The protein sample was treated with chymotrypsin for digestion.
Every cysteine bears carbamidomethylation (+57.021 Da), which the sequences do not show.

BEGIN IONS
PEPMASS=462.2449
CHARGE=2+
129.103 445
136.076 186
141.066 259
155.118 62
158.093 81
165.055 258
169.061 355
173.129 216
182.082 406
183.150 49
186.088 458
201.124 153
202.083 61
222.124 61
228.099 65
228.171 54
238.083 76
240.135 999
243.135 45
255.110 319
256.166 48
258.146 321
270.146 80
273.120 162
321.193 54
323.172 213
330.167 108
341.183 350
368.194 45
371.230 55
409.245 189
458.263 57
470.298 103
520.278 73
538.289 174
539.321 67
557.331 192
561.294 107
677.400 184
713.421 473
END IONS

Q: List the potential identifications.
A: {"ANSIEKVY": "almost certain"}

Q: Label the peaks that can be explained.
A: Imm-Y = 136.076 | a2 = 158.093 | b2-NH3 = 169.061 | y1 = 182.082 | b2 = 186.088 | b3-H2O = 255.110 | b3 = 273.120 | SIE internal = 330.167 | b4-H2O = 368.194 | IEK internal = 371.230 | y3 = 409.245 | SIEK internal = 458.263 | IEKV internal = 470.298 | y4-H2O = 520.278 | y4 = 538.289

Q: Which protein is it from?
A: Glutamate dehydrogenase (gdh-1, Q23621), residues 518 to 525.

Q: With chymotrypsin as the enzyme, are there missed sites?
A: The peptide contains none.

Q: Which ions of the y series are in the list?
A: y1, y3 and y4.